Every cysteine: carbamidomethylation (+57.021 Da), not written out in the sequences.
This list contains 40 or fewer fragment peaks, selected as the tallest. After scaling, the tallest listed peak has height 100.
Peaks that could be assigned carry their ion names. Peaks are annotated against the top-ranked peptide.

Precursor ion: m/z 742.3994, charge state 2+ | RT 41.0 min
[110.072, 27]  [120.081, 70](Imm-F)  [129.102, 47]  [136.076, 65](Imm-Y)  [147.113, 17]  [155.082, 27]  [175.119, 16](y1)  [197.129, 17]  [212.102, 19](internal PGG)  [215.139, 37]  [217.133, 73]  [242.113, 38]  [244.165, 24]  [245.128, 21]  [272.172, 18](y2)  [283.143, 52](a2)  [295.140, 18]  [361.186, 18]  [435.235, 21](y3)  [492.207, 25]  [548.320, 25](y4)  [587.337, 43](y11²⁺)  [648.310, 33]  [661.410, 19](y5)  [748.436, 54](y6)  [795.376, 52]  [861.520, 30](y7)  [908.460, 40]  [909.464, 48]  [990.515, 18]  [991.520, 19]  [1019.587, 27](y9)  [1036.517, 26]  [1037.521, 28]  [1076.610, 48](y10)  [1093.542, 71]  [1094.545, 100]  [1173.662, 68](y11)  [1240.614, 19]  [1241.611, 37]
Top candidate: YFPGGTLSIIYPR
Conf.: very strong
PTMs: none; Molecular formula: C72H106N16O18; Calculated mass: 1482.7871 Da; Bonds covered: 10 of 12; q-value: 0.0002; Protein: Uncharacterized protein (PMEA_00028557, A0AAU9VZM7); Protein positions: 1737-1749; Order not shown by the fragments: Y1-F2, G5-T6

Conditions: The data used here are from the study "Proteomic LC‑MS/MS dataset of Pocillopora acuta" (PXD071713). Species of origin: Pocillopora acuta. Conditions of this sample: material: whole larvae (pool of 10); time: planula larva. Proteolysis: trypsin. Mass spectrometer Q Exactive HF, fragmentation HCD.